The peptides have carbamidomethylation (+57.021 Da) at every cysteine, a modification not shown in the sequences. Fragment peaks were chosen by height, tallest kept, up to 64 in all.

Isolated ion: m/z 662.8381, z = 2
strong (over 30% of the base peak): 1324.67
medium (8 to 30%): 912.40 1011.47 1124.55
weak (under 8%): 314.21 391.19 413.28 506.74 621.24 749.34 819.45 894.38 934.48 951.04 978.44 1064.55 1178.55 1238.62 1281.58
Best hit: SILVYKDDEDK (99%)
PTMs: none | Calculated mass: 1323.6558 Da | Share of listed intensity explained: 96% | Bonds covered: 8 of 10 | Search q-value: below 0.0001 | Precursor neutral mass: 1323.662 Da | Order not shown by the fragments: S1-I2, E9-D10
Annotation: 1324.67 [precursor] | 912.40 [y7] | 1124.55 [y9] | 1011.47 [y8] | 749.34 [y6] | 621.24 [y5] | 314.21 [b3] | 413.28 [b4] | 819.45 [b7] | 1178.55 [b10] | 391.19 [y3] | 934.48 [b8] | 894.38 [y7-H2O]

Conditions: The biological source of the sample is Phytophthora nicotianae. Sample details: material: zoospore flagella membrane fraction; time: zoospore stage; medium: V8 liquid medium, then 2% water agar for 7 days, zoospores released in water; extract: membrane-enriched (Mem-PER), SDS-PAGE gel band in-gel tryptic digest. Cleaved with trypsin. Run on timsTOF Pro.